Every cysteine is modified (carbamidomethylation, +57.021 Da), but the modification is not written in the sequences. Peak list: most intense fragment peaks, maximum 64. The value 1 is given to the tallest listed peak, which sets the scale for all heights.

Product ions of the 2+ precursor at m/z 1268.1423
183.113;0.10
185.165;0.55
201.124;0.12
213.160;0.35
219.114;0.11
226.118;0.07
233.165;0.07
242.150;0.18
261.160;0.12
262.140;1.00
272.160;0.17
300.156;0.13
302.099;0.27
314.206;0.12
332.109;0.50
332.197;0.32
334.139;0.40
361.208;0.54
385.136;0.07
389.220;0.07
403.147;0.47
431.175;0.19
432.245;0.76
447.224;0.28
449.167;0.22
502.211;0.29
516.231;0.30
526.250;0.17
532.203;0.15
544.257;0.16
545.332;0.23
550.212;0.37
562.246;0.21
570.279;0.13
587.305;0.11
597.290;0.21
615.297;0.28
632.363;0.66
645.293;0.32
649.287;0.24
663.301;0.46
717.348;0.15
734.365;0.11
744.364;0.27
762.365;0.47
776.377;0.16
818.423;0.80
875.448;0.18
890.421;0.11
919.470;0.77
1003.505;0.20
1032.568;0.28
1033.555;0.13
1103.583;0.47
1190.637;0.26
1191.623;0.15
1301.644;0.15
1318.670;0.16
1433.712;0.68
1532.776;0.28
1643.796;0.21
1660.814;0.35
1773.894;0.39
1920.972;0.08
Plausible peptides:
* IVTDDAFLQVDQSALTGESLAVDK - 0.99
Mods: none | Theoretical neutral mass: 2534.2752 Da | Share of listed intensity explained: 82% | Bond coverage: 19 of 23 | From protein: Plasma membrane ATPase (SMACR_02399, A0A8S8ZI81) | Protein positions: 218-241 | Residues the ladder does not order: I1-V2, G17-E18, D23-K24
Peak assignments:
* 262.140 = y2 +DK
* 361.208 = y3 +V
* 432.245 = y4 +A
* 545.332 = y5 +L
* 632.363 = y6 +S
* 818.423 = y8 +GE
* 919.470 = y9 +T
* 1032.568 = y10 +L
* 1103.583 = y11 +A
* 1190.637 = y12 +S
* 1318.670 = y13 +Q
* 1433.712 = y14 +D
* 717.348 = y14++
* 1532.776 = y15 +V
* 1660.814 = y16 +Q
* 1773.894 = y17 +L
* 1920.972 = y18 +F
* 213.160 = b2 +IV
* 314.206 = b3 +T
* 544.257 = b5 +DD
* 615.297 = b6 +A
* 762.365 = b7 +F
* 875.448 = b8 +L
* 1003.505 = b9 +Q
* 587.305 = y12-NH3++
* 1301.644 = y13-NH3
* 1643.796 = y16-NH3
* 526.250 = b5-H2O
* 597.290 = b6-H2O
* 744.364 = b7-H2O
* 185.165 = a2
* 734.365 = a7
* 183.113 = internal VT-H2O
* 201.124 = internal VT
* 219.114 = internal AF
* 233.165 = internal FL-CO
* 242.150 = internal LQ
* 261.160 = internal FL
* 272.160 = internal SAL
* 302.099 = internal DDA
* 332.109 = internal TDD
* 332.197 = internal AFL
* 334.139 = internal DAF
* 389.220 = internal FLQ
* 403.147 = internal TDDA
* 431.175 = internal VTDD
* 447.224 = internal DAFL
* 449.167 = internal DDAF

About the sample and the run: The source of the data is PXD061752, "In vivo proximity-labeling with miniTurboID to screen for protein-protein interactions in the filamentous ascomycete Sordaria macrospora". The material is from Sordaria macrospora. Sample conditions: material: mycelium, biotin affinity-enriched proteins; medium: Biomalt maize medium. The peptides result from digestion with trypsin. Instrument for these spectra: Q Exactive HF. Peaks come from MaxQuant's processed lists, in which most multiply charged fragments are given as 1+.